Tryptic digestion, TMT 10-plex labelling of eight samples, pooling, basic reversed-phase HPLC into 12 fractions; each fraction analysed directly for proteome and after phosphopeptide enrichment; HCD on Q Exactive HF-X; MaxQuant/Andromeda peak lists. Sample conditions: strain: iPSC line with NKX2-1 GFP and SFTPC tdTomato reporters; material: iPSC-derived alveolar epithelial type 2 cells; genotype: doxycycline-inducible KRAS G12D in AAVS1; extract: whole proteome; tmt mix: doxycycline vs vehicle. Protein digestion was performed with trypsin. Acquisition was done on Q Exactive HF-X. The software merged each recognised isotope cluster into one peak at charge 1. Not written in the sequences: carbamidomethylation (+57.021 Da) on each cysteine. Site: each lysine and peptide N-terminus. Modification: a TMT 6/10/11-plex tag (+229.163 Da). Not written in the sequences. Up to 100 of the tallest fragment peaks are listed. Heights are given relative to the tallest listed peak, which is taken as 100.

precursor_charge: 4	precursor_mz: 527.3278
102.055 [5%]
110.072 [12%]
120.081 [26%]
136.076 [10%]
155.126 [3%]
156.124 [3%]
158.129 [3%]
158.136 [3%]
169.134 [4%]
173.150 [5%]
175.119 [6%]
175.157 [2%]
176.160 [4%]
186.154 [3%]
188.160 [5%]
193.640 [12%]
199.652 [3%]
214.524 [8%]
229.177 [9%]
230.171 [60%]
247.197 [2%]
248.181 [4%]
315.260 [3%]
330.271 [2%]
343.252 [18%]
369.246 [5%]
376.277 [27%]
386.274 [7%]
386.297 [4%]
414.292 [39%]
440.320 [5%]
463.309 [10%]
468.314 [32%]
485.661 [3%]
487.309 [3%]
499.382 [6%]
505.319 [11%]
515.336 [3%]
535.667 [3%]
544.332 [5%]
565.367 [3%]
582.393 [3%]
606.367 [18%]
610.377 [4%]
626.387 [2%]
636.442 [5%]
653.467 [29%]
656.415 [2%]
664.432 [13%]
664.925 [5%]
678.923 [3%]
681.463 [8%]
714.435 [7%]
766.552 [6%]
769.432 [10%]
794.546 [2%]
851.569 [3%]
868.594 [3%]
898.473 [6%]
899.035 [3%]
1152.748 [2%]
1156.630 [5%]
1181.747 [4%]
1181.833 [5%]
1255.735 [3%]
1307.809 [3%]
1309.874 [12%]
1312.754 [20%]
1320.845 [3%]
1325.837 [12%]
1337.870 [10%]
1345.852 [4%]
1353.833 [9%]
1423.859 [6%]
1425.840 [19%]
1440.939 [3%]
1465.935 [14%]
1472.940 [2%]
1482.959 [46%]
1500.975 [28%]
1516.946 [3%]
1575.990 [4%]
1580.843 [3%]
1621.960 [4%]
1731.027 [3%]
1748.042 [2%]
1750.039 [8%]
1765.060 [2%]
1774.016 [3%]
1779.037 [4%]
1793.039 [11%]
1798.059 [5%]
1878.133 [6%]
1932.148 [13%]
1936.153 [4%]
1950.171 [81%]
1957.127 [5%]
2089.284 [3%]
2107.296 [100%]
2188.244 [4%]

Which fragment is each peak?
376.277 → y1 +K
505.319 → y2 +E
606.367 → y3 +T
769.432 → y4 +Y
898.473 → y5 +E
1255.735 → y6 +K
1312.754 → y7 +G
1425.840 → y8 +L
1621.960 → y10 +PV
386.274 → b1 +R
193.640 → b1(2+)
582.393 → b3 +VP
681.463 → b4 +V
794.546 → b5 +L
851.569 → b6 +G
1337.870 → b8 +KE
1731.027 → b11 +YTE
487.309 → y2-18
468.314 → b2-17
565.367 → b3-17
664.432 → b4-17
1320.845 → b8-17
653.467 → a4
766.552 → a5
1309.874 → a8
544.332 → internal GKE
102.055 → Imm-E
136.076 → Imm-Y
230.171 → intact tag

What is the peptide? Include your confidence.
RVPVLGKEYTEK
How sure: 0.99

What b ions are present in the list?
b1, b3, b4, b5, b6, b8 and b11.